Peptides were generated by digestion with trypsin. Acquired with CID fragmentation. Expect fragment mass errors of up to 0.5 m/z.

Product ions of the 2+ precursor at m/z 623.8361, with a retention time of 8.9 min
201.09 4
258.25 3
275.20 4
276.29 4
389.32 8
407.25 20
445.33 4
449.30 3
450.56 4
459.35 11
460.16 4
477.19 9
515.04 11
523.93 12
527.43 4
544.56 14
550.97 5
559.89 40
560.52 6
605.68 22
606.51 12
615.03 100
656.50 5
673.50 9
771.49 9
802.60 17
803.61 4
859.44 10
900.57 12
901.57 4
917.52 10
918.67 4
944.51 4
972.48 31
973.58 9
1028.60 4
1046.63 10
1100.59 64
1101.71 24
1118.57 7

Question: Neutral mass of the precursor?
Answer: Neutral mass: 1245.658 Da; formula: (m/z − 1.00728) × 2.

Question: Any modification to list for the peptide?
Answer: No modifications to list.

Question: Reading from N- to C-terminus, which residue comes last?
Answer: It is lysine (K).

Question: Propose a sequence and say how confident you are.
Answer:
1. SLEDEERIKK (almost certain, 99%)

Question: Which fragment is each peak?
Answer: 201.09 [b2] | 258.25 [y2-17] | 275.20 [y2] | 445.33 [b4] | 459.35 [y7^2] | 515.04 [y8-18^2] | 523.93 [y8^2] | 527.43 [y4-17] | 544.56 [y4] | 550.97 [b9^2] | 615.03 [precursor-18^2] | 656.50 [y5-17] | 673.50 [y5] | 802.60 [y6] | 803.61 [y6 13C] | 859.44 [b7] | 900.57 [y7-17] | 901.57 [y7-17 13C] | 917.52 [y7] | 918.67 [y7 13C] | 944.51 [a8] | 972.48 [b8] | 973.58 [b8 13C] | 1028.60 [y8-18] | 1046.63 [y8] | 1100.59 [b9] | 1101.71 [b9 13C]